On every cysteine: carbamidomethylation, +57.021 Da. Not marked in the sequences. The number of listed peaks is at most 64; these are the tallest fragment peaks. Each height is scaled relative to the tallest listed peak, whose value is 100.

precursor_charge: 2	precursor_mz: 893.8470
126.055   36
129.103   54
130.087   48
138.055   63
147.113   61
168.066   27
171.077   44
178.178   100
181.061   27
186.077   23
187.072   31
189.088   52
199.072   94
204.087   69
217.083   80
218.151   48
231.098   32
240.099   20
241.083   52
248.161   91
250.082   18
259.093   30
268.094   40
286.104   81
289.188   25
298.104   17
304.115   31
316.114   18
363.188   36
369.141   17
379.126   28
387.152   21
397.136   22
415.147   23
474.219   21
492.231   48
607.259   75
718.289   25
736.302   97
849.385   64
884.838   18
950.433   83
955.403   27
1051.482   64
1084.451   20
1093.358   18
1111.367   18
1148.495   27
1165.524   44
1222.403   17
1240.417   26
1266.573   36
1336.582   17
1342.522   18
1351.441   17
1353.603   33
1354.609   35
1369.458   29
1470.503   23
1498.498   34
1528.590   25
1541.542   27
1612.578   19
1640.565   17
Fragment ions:
147.113,y1
129.103,y1-H2O
241.083,b2-H2O
130.087,y1-NH3
218.151,y2
1498.498,b13
231.098,a2
259.093,b2
1369.458,b12
1240.417,b11
289.188,y3
1528.590,y14
1470.503,a13
387.152,int GAEE
1084.451,y10
1612.578,a15
1342.522,y12
316.114,b3
1093.358,b10-H2O
1111.367,b10
884.838,precursor-H2O++
1640.565,b15
1351.441,b12-H2O
1222.403,b11-H2O
298.104,b3-H2O
ID: EEGEEEEGAEEEEAAK and a sodium ion in place of a proton (+21.982 Da), position not fixed by the fragments (90%)
Protein match: Neurofilament light polypeptide (Nefl, P08551)
Location: 485-500
Taxon: Mus musculus
Measured neutral mass: 1785.679 Da

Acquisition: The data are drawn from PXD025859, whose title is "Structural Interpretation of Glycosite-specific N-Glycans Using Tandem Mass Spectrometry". Sample conditions: organism: Mus musculus; material: brain; treatment: fucosidase. The digesting enzyme was trypsin. Precursors were fragmented using HCD; instrument: Orbitrap Fusion Lumos.